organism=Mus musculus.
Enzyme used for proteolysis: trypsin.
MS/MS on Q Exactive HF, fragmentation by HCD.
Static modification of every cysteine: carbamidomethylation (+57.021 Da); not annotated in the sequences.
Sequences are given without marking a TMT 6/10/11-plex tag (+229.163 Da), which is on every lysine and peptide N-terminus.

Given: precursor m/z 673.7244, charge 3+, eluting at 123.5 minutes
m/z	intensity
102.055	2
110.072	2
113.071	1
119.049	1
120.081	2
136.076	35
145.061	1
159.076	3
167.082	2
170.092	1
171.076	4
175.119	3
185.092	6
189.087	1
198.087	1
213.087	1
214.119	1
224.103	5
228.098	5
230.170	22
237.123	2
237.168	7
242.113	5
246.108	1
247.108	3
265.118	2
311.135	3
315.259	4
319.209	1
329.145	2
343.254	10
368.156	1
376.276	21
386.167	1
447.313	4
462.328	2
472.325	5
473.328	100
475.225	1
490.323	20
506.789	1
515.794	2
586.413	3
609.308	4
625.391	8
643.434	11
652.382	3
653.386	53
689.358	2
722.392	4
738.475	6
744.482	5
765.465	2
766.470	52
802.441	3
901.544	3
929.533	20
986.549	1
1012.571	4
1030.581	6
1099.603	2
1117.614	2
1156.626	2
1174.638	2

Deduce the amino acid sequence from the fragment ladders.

Precursor m/z 673.7244 at 3+ works out to 2018.151 Da neutral mass.

y-ion series, C-terminus onward, starting at 19.018 (water plus a proton):
y1 376.276: +357.258 = K(+229.16)
y2 473.328: +97.052 = P
y3 586.413: +113.085 = L/I
y4 643.434: +57.021 = G
y5 744.482: +101.048 = T
Gap between the last y ion and the whole peptide (MH+): 1274.68 = a gap, not read here

Beginning at a proton (1.007), read the b ions from the N-terminus:
b1 343.254: +342.247 = L/I with the terminal +229.16
b2 490.323: +147.069 = F
b3 653.386: +163.063 = Y
b4 766.470: +113.084 = L/I
b5 929.533: +163.063 = Y
b6 1030.581: +101.048 = T
b7 1117.614: +87.033 = S
b8 1174.638: +57.024 = G

From b 1174.638, y 744.482 and the neutral mass: 101.05 = T

Record: peptide LFYIYTSGTTGLPK, matched; mass 2018.149 Da, calculated. The mass differences alone cannot distinguish L from I.

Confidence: 0.99
What each peak is:
Imm-F: 120.081
Imm-Y: 136.076
internal-SG: 145.061
internal-GT: 159.076
internal-TS-18: 171.076
internal-TS: 189.087
internal-TSG-18: 228.098
whole tag: 230.170
internal-YT-28: 237.123
y2(2+): 237.168
internal-TSG: 246.108
internal-YT-18: 247.108
internal-YT: 265.118
a1: 315.259
b1: 343.254
y1: 376.276
a2: 462.328
y2: 473.328
b2: 490.323
y3: 586.413
a3: 625.391
y4: 643.434
b3: 653.386
a4: 738.475
y5: 744.482
b4: 766.470
a5: 901.544
b5: 929.533
b6-18: 1012.571
b6: 1030.581
b7-18: 1099.603
b7: 1117.614
b8-18: 1156.626
b8: 1174.638